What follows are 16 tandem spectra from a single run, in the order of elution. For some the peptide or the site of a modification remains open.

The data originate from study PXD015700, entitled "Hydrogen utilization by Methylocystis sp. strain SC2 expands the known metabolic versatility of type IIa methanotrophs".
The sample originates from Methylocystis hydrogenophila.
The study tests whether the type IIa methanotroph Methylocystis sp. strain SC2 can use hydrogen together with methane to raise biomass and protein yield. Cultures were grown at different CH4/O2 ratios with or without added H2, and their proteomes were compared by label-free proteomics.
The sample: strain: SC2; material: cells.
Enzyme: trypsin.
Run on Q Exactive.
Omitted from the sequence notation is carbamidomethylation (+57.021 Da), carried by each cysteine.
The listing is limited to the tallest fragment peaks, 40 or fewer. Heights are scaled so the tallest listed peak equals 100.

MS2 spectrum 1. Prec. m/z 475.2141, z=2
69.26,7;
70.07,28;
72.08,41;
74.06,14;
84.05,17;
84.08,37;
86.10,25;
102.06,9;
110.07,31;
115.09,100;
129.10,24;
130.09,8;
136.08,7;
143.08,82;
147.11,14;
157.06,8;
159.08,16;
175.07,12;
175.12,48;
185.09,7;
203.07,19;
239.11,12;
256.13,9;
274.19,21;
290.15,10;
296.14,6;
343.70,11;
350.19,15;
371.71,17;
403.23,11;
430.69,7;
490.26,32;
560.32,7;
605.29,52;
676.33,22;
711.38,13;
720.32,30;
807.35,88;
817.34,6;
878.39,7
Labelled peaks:
| m/z | ion |
|---|---|
| 175.12 | y1 +R |
| 290.15 | y2 +D |
| 403.23 | y3 +I |
| 490.26 | y4 +S |
| 605.29 | y5 +D |
| 720.32 | y6 +D |
| 807.35 | y7 +S |
| 878.39 | y8 +A |
| 143.08 | b2 +AA |
| 430.69 | y8-H2O^2 |
| 115.09 | a2 |
| 159.08 | int. AS |
| 175.07 | int. SD-CO |
| 203.07 | int. SD |
| 86.10 | imm(L/I) |
Match: AASDDSIDR, high, 99%
Precursor neutral mass: 948.414 Da

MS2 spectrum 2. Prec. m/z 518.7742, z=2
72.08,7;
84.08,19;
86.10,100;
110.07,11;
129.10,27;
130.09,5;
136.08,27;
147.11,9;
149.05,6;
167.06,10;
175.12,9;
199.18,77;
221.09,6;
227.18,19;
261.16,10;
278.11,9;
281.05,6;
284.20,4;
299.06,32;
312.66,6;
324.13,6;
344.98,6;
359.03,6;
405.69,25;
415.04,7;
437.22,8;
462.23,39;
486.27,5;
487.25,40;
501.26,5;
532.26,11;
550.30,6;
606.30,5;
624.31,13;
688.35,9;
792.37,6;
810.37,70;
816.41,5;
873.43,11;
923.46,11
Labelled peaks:
| m/z | ion |
|---|---|
| 147.11 | y1 +K |
| 261.16 | y3 +GG |
| 487.25 | y5 +PE |
| 624.31 | y6 +H |
| 312.66 | y6^2 |
| 810.37 | y8 +GE |
| 405.69 | y8^2 |
| 923.46 | y9 +L |
| 462.23 | y9^2 |
| 227.18 | b2 +LL |
| 284.20 | b3 +G |
| 550.30 | b5 +EH |
| 129.10 | y1-H2O |
| 130.09 | y1-NH3 |
| 606.30 | y6-H2O |
| 792.37 | y8-H2O |
| 199.18 | a2 |
| 324.13 | int. GEH |
| 437.22 | int. LGEH |
| 84.08 | imm(K-NH3) |
| 86.10 | imm(L/I) |
| 110.07 | imm(H) |
Match: LLGEHPEGGK, high, 99%
Precursor neutral mass: 1035.534 Da

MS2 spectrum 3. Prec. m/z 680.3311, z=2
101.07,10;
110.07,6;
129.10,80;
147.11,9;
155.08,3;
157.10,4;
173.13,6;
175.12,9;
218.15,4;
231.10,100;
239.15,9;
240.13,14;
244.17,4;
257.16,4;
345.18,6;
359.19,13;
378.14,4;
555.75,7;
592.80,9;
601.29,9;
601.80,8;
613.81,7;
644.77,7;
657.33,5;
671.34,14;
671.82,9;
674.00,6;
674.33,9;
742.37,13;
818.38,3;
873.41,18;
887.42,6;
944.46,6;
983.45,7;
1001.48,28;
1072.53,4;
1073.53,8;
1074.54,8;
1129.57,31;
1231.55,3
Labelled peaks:
| m/z | ion |
|---|---|
| 231.10 | y2 +PD |
| 359.19 | y3 +K |
| 887.42 | y8 |
| 944.46 | y9 +G |
| 1231.55 | y12 +TDA |
| 345.18 | b3 +KTD |
| 671.34 | b7 |
| 742.37 | b8 +A |
| 873.41 | b9 +M |
| 1001.48 | b10 +Q |
| 1129.57 | b11 +K |
| 613.81 | b12^2 +P |
| 983.45 | b10-H2O |
| 671.82 | precursor-NH3^2 |
| 155.08 | int. GP |
| 257.16 | int. QK |
| 101.07 | imm(Q) |
Match: KTDAGPTAMQKPD, high, 99%
Precursor neutral mass: 1358.648 Da

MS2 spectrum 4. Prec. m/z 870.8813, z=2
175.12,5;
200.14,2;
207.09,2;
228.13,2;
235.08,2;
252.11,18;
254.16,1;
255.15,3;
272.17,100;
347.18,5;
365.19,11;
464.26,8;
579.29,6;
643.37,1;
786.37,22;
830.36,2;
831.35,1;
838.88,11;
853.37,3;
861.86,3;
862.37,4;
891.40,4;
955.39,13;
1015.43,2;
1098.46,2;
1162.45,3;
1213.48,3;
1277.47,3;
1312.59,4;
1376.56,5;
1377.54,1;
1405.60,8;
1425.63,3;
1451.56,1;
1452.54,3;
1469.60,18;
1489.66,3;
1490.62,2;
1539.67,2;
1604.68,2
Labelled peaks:
| m/z | ion |
|---|---|
| 175.12 | y1 +R |
| 272.17 | y2 +P |
| 786.37 | y7 |
| 1015.43 | y9 +ND |
| 1376.56 | y12 +VDM[Oxidation] |
| 1489.66 | y13 +I |
| 252.11 | b2 +HN |
| 365.19 | b3 +I |
| 464.26 | b4 +V |
| 579.29 | b5 +D |
| 955.39 | b8 +M[Oxidation]ND |
| 1469.60 | b13 |
| 254.16 | y2-H2O |
| 255.15 | y2-NH3 |
| 235.08 | b2-NH3 |
| 347.18 | b3-H2O |
| 891.40 | b8-CH4SO |
| 1405.60 | b13-CH4SO |
| 838.88 | precursor-CH4SO^2 |
| 862.37 | precursor-NH3^2 |
| 200.14 | int. NI-CO |
| 228.13 | int. NI |
Match: HNIVDM[Oxidation]NDPSQSDPR, high, 99%
Precursor neutral mass: 1739.748 Da

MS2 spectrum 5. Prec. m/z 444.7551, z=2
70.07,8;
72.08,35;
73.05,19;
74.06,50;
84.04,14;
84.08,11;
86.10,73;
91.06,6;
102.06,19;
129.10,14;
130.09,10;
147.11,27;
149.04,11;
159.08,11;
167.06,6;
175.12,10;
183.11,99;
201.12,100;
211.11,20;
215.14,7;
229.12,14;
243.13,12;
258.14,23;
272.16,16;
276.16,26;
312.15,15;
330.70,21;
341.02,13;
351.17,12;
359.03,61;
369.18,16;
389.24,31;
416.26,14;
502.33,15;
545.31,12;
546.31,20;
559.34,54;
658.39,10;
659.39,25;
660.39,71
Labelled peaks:
| m/z | ion |
|---|---|
| 147.11 | y1 +K |
| 276.16 | y2 +E |
| 389.24 | y3 +I |
| 502.33 | y4 +L |
| 559.34 | y5 +G |
| 660.39 | y6 +T |
| 330.70 | y6^2 |
| 229.12 | b2 +EV |
| 129.10 | y1-H2O |
| 130.09 | y1-NH3 |
| 258.14 | y2-H2O |
| 211.11 | b2-H2O |
| 312.15 | b3-H2O |
| 369.18 | b4-H2O |
| 102.06 | a1 |
| 201.12 | a2 |
| 159.08 | int. TG |
| 215.14 | int. IE-CO |
| 243.13 | int. IE |
| 272.16 | int. TGL |
| 72.08 | imm(V) |
| 74.06 | imm(T) |
| 84.04 | imm(E-H2O) |
| 84.08 | imm(K-NH3) |
| 86.10 | imm(L/I) |
Match: EVTGLIEK, high, 99%
Precursor neutral mass: 887.496 Da

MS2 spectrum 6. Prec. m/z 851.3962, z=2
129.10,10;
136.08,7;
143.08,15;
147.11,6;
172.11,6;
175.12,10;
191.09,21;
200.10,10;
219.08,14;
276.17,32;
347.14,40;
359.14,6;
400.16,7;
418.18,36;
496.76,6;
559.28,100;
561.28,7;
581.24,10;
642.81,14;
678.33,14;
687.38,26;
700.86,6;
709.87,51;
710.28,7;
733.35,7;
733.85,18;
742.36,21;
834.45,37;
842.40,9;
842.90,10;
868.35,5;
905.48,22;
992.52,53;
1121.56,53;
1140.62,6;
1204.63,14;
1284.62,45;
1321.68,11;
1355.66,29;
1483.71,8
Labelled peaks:
| m/z | ion |
|---|---|
| 175.12 | y1 +R |
| 276.17 | y2 +T |
| 559.28 | y5 +PGE |
| 687.38 | y6 +K |
| 834.45 | y7 +F |
| 905.48 | y8 +A |
| 992.52 | y9 +S |
| 496.76 | y9^2 |
| 1121.56 | y10 +E |
| 561.28 | y10^2 |
| 1284.62 | y11 +Y |
| 642.81 | y11^2 |
| 1355.66 | y12 +A |
| 678.33 | y12^2 |
| 1483.71 | y13 +Q |
| 742.36 | y13^2 |
| 219.08 | b2 +SM |
| 347.14 | b3 +Q |
| 418.18 | b4 +A |
| 581.24 | b5 +Y |
| 710.28 | b6 +E |
| 868.35 | b8 +SA |
| 733.35 | y13-H2O^2 |
| 733.85 | y13-NH3^2 |
| 400.16 | b4-H2O |
| 191.09 | a2 |
| 842.40 | precursor-H2O^2 |
| 172.11 | int. QA-CO |
| 200.10 | int. QA |
| 136.08 | imm(Y) |
| 842.90 | precursor-H2O^2 isotope |
Match: SMQAYESAFKPGETR, high, 99%
Precursor neutral mass: 1700.778 Da

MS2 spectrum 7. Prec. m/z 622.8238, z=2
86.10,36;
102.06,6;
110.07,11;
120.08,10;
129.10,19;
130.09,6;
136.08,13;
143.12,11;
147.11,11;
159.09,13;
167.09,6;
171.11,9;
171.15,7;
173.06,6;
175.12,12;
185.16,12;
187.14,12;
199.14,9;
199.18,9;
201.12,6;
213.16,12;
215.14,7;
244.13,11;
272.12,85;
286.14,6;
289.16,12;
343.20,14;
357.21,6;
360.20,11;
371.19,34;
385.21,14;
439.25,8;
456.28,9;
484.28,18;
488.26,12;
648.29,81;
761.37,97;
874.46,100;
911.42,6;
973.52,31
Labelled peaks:
| m/z | ion |
|---|---|
| 175.12 | y1 +R |
| 289.16 | y3 +GG |
| 360.20 | y4 +A |
| 488.26 | y5 +Q |
| 648.29 | y6 +C |
| 761.37 | y7 +I |
| 874.46 | y8 +L |
| 973.52 | y9 +V |
| 173.06 | b2 +GD |
| 272.12 | b3 +V |
| 371.19 | b4 +V |
| 484.28 | b5 +L |
| 244.13 | a3 |
| 343.20 | a4 |
| 456.28 | a5 |
| 171.15 | int. VV-CO |
| 185.16 | int. VL-CO |
| 199.14 | int. VV |
| 213.16 | int. VL |
| 86.10 | imm(L/I) |
Match: GDVVLICQAGGR, high, 99%
Precursor neutral mass: 1243.633 Da

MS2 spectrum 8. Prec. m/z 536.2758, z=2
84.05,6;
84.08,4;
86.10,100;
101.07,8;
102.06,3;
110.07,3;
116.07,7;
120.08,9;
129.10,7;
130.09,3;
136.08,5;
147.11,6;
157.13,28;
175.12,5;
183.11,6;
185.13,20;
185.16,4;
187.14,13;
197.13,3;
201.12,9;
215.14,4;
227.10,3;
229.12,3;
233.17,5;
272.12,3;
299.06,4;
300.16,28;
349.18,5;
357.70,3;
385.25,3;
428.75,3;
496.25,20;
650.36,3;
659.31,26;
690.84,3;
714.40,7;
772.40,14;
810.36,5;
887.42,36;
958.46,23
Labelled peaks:
| m/z | ion |
|---|---|
| 175.12 | y1 +R |
| 349.18 | y3 +SS |
| 496.25 | y4 +F |
| 659.31 | y5 +Y |
| 772.40 | y6 +L |
| 887.42 | y7 +D |
| 958.46 | y8 +A |
| 185.13 | b2 +IA |
| 300.16 | b3 +D |
| 157.13 | a2 |
| 201.12 | int. DL-CO |
| 229.12 | int. DL |
| 86.10 | imm(L/I) |
| 120.08 | imm(F) |
| 136.08 | imm(Y) |
Match: IADLYFSSR, high, 99%
Precursor neutral mass: 1070.537 Da

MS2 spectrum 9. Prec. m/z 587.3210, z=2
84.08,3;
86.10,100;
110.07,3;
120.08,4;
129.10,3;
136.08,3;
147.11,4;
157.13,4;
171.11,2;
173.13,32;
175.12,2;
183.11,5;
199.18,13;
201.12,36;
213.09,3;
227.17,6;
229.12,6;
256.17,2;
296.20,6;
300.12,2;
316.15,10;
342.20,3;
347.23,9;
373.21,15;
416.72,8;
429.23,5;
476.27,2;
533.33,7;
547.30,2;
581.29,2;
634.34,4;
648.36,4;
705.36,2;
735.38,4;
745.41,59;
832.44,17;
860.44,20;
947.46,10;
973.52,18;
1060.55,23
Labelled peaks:
| m/z | ion |
|---|---|
| 175.12 | y1 +R |
| 476.27 | y4 +MIG |
| 547.30 | y5 +A |
| 634.34 | y6 +S |
| 735.38 | y7 +T |
| 832.44 | y8 +P |
| 416.72 | y8^2 |
| 947.46 | y9 +D |
| 1060.55 | y10 +L |
| 227.17 | b2 +LL |
| 342.20 | b3 +D |
| 199.18 | a2 |
| 171.11 | int. IG |
| 201.12 | int. LD-CO |
| 213.09 | int. DP |
| 229.12 | int. LD |
| 86.10 | imm(L/I) |
Match: LLDPTSAMIGR, fairly high, 90%
Precursor neutral mass: 1172.627 Da

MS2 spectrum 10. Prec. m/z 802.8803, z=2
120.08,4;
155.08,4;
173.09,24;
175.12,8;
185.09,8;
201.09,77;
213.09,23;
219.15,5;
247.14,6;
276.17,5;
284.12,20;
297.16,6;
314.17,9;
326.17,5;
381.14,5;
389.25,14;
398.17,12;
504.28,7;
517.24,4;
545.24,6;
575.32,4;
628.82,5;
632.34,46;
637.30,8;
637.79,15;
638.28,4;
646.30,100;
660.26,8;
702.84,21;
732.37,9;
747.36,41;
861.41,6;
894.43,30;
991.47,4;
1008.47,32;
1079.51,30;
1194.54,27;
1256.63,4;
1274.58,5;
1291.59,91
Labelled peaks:
| m/z | ion |
|---|---|
| 175.12 | y1 +R |
| 276.17 | y2 +T |
| 389.25 | y3 +L |
| 504.28 | y4 +D |
| 575.32 | y5 +A |
| 632.34 | y6 +G |
| 747.36 | y7 +D |
| 894.43 | y8 +F |
| 1008.47 | y9 +N |
| 1079.51 | y10 +A |
| 1194.54 | y11 +D |
| 1291.59 | y12 +P |
| 646.30 | y12^2 |
| 702.84 | y13^2 +L |
| 201.09 | b2 +AE |
| 314.17 | b3 +L |
| 637.30 | y12-H2O^2 |
| 637.79 | y12-NH3^2 |
| 173.09 | a2 |
| 185.09 | int. PD-CO |
| 213.09 | int. PD |
| 284.12 | int. PDA |
| 326.17 | int. LPD |
| 398.17 | int. PDAN |
| 545.24 | int. PDANF |
| 660.26 | int. PDANFD |
| 120.08 | imm(F) |
Match: AELPDANFDGADLTR, high, 99%
Precursor neutral mass: 1603.746 Da

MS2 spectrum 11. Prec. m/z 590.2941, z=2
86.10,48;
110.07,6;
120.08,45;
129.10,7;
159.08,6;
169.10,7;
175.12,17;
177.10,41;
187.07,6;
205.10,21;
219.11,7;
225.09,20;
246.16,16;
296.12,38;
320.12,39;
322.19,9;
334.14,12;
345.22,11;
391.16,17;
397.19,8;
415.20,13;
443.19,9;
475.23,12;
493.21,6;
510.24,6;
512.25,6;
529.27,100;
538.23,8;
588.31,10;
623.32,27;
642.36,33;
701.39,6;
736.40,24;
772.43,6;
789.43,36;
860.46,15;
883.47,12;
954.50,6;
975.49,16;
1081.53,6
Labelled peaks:
| m/z | ion |
|---|---|
| 175.12 | y1 +R |
| 246.16 | y2 +A |
| 529.27 | y5 +PGE |
| 642.36 | y6 +I |
| 789.43 | y7 +F |
| 860.46 | y8 +A |
| 975.49 | y9 +D |
| 205.10 | b2 +GF |
| 320.12 | b3 +D |
| 391.16 | b4 +A |
| 538.23 | b5 +F |
| 415.20 | y4-NH3 |
| 512.25 | y5-NH3 |
| 177.10 | a2 |
| 510.24 | a5 |
| 159.08 | int. DA-CO |
| 187.07 | int. DA |
| 219.11 | int. AF |
| 334.14 | int. FDA |
| 86.10 | imm(L/I) |
| 120.08 | imm(F) |
Match: GFDAFIPGEAR, high, 99%
Precursor neutral mass: 1178.574 Da

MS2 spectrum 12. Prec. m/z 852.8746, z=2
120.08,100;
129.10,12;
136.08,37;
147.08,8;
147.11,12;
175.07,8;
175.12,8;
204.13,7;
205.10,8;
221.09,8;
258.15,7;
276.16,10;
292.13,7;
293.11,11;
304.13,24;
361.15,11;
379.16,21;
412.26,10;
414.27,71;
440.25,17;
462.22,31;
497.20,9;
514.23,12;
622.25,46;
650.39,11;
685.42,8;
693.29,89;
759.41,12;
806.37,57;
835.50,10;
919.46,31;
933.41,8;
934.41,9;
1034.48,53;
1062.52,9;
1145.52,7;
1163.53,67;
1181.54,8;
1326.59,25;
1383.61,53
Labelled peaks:
| m/z | ion |
|---|---|
| 147.11 | y1 +K |
| 276.16 | y2 +E |
| 462.22 | y4 +GE |
| 622.25 | y5 +C |
| 693.29 | y6 +A |
| 806.37 | y7 +L |
| 919.46 | y8 +L |
| 1034.48 | y9 +D |
| 1163.53 | y10 +E |
| 1326.59 | y11 +Y |
| 1383.61 | y12 +G |
| 175.07 | b2 +SS |
| 379.16 | b4 +FG |
| 129.10 | y1-H2O |
| 258.15 | y2-H2O |
| 1145.52 | y10-H2O |
| 304.13 | b3-H2O |
| 361.15 | b4-H2O |
| 147.08 | a2 |
| 205.10 | int. FG |
| 221.09 | int. GY |
| 292.13 | int. SFG |
| 293.11 | int. YE |
| 497.20 | int. FGYE |
| 120.08 | imm(F) |
| 136.08 | imm(Y) |
Match: SSFGYEDLLACGEEK, high, 99%
Precursor neutral mass: 1703.735 Da

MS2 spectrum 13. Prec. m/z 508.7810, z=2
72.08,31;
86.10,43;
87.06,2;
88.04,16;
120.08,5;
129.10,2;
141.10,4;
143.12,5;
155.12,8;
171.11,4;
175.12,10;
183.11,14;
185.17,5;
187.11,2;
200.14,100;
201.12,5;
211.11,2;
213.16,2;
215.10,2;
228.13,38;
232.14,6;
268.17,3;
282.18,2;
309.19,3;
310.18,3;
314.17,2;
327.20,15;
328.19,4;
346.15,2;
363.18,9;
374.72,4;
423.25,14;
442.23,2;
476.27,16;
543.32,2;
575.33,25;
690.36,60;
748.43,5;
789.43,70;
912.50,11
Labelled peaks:
| m/z | ion |
|---|---|
| 175.12 | y1 +R |
| 232.14 | y2 +G |
| 363.18 | y3 +M |
| 476.27 | y4 +L |
| 575.33 | y5 +V |
| 690.36 | y6 +D |
| 789.43 | y7 +V |
| 228.13 | b2 +NL |
| 327.20 | b3 +V |
| 442.23 | b4 +D |
| 346.15 | y3-NH3 |
| 211.11 | b2-NH3 |
| 309.19 | b3-H2O |
| 310.18 | b3-NH3 |
| 87.06 | a1 |
| 200.14 | a2 |
| 185.17 | int. LV-CO |
| 187.11 | int. VD-CO |
| 213.16 | int. LV |
| 215.10 | int. VD |
| 314.17 | int. VDV |
| 328.19 | int. LVD |
| 72.08 | imm(V) |
| 86.10 | imm(L/I) |
| 88.04 | imm(D) |
Match: NLVDVLMGR, high, 99%
Precursor neutral mass: 1015.547 Da

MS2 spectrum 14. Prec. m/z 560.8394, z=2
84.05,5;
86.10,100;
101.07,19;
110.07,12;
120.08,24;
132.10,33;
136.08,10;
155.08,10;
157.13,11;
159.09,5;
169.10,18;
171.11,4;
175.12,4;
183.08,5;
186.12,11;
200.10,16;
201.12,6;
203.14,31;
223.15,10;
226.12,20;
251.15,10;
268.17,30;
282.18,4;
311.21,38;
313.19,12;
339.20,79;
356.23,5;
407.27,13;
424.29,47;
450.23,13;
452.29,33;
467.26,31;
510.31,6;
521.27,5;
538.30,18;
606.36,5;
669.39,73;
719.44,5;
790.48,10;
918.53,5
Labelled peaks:
| m/z | ion |
|---|---|
| 132.10 | y1 +L |
| 203.14 | y2 +A |
| 669.39 | y7 |
| 171.11 | b2 +LG |
| 268.17 | b3 +P |
| 339.20 | b4 +A |
| 452.29 | b5 +I |
| 606.36 | b7 +PG |
| 719.44 | b8 +L |
| 790.48 | b9 +A |
| 918.53 | b10 +Q |
| 313.19 | y3-H2O |
| 311.21 | a4 |
| 424.29 | a5 |
| 155.08 | int. GP |
| 169.10 | int. PA |
| 200.10 | int. AQ |
| 226.12 | int. GPA |
| 282.18 | int. PAI |
| 467.26 | int. PGLAQ |
| 538.30 | int. PGLAQA |
| 84.05 | imm(Q-NH3) |
| 86.10 | imm(L/I) |
| 101.07 | imm(Q) |
Match: LGPAIPGLAQAL, high, 99%
Precursor neutral mass: 1119.664 Da

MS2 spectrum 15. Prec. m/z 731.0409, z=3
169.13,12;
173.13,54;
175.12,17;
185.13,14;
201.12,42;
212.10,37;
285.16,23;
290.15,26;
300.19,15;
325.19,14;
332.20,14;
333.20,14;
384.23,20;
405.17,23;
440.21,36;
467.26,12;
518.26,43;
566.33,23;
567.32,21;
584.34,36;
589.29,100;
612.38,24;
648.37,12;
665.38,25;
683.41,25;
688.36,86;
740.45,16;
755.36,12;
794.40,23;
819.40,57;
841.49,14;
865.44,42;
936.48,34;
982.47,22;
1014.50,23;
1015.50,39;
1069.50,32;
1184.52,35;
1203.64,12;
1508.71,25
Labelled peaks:
| m/z | ion |
|---|---|
| 175.12 | y1 +R |
| 794.40 | y6 |
| 865.44 | y7 +A |
| 936.48 | y8 +A |
| 1203.64 | y11 +GPL |
Match: SALQENPFTGPLAAEYDVLR, low, 45%; alternatively SALQENPFTGPIAAEYDVLR, low, 45%
The sequence fits with Ile and with Leu.
Precursor neutral mass: 2190.101 Da

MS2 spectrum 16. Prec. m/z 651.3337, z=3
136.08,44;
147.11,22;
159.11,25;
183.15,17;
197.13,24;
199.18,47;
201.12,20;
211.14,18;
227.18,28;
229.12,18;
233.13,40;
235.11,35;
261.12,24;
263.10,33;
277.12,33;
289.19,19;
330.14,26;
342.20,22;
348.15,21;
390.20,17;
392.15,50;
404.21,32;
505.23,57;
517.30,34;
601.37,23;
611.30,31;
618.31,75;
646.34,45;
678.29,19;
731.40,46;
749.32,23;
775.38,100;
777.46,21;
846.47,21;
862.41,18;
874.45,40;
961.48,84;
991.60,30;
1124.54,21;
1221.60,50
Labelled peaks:
| m/z | ion |
|---|---|
| 147.11 | y1 +K |
| 289.19 | y3 +AA |
| 404.21 | y4 +D |
| 517.30 | y5 +I |
| 646.34 | y6 +E |
| 775.38 | y7 +E |
| 874.45 | y8 +V |
| 961.48 | y9 +S |
| 1124.54 | y10 +Y |
| 1221.60 | y11 +P |
| 611.30 | y11^2 |
| 227.18 | b2 +IL |
| 342.20 | b3 +D |
| 618.31 | b5 +FE |
| 731.40 | b6 +I |
| 201.12 | y2-NH3 |
| 199.18 | a2 |
| 183.15 | int. IP-CO |
| 211.14 | int. IP |
| 229.12 | int. LD |
| 233.13 | int. PY-CO |
| 235.11 | int. DF-CO |
| 261.12 | int. PY |
| 263.10 | int. DF |
| 277.12 | int. FE |
| 330.14 | int. PYS-H2O |
| 348.15 | int. PYS |
| 390.20 | int. FEI |
| 392.15 | int. DFE |
| 505.23 | int. LDFE |
| 136.08 | imm(Y) |
Match: ILDFEIPYSVEEIDAAK, high, 99%
Precursor neutral mass: 1950.979 Da